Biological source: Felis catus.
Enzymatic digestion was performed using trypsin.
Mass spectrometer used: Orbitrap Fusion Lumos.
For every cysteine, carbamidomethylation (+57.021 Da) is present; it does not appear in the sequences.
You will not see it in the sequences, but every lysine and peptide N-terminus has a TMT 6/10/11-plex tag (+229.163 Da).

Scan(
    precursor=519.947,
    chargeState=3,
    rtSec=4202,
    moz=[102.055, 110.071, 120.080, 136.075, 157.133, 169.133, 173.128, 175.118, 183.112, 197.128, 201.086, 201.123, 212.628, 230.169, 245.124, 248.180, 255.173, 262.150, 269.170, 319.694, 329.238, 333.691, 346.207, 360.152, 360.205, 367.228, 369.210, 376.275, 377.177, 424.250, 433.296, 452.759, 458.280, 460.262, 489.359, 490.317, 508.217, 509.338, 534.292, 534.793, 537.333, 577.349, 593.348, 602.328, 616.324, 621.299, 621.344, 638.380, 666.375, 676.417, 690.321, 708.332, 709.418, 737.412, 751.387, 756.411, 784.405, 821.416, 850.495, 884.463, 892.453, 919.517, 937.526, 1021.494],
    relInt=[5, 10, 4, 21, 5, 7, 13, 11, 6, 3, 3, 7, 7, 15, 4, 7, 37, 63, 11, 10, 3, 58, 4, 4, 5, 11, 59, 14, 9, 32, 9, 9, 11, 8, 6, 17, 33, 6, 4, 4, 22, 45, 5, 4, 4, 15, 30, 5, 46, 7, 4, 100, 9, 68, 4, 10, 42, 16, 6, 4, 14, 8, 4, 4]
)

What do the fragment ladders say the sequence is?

For precursor m/z 519.947 and charge 3+: neutral mass 1556.819 Da.

y ladder from the C-terminus, baseline water + proton = 19.018:
y1 175.118: +156.100 = R
y2 262.150: +87.032 = S
y3 377.177: +115.027 = D
y4 508.217: +131.040 = M
y5 621.299: +113.082 = L/I
y6 708.332: +87.033 = S
y7 821.416: +113.084 = L/I
y8 892.453: +71.037 = A
y9 1021.494: +129.041 = E
MH+ - last y ion: 536.33 = a stretch of undetermined residues

b series, read from the N-terminus, starting from a proton (1.007):
b1 367.228: +366.221 = H with the terminal +229.16
b2 424.250: +57.022 = G
b3 537.333: +113.083 = L/I
b4 666.375: +129.042 = E
b5 737.412: +71.037 = A
b6 850.495: +113.083 = L/I
b7 937.526: +87.031 = S

matched_peptide = HGLEAISIMDSR; calculated_mass = 1556.818 Da. The masses do not tell L from I, so that choice is not read from the ladders.

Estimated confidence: 99%
Interpreted peaks: 102.055 imm. E, 110.071 imm. H, 173.128 int. IS-CO, 175.118 y1, 183.112 int. IS-H2O, 201.086 int. EA, 201.123 int. IS, 212.628 b2 2+, 230.169 intact tag, 245.124 y2-NH3, 262.150 y2, 269.170 b3 2+, 333.691 b4 2+, 360.152 y3-NH3, 360.205 b5-H2O 2+, 367.228 b1, 369.210 b5 2+, 377.177 y3, 424.250 b2, 460.262 b7-H2O 2+, 508.217 y4, 509.338 a3, 537.333 b3, 621.299 y5, 638.380 a4, 666.375 b4, 690.321 y6-H2O, 708.332 y6, 709.418 a5, 737.412 b5, 821.416 y7, 850.495 b6, 892.453 y8, 919.517 b7-H2O, 937.526 b7, 1021.494 y9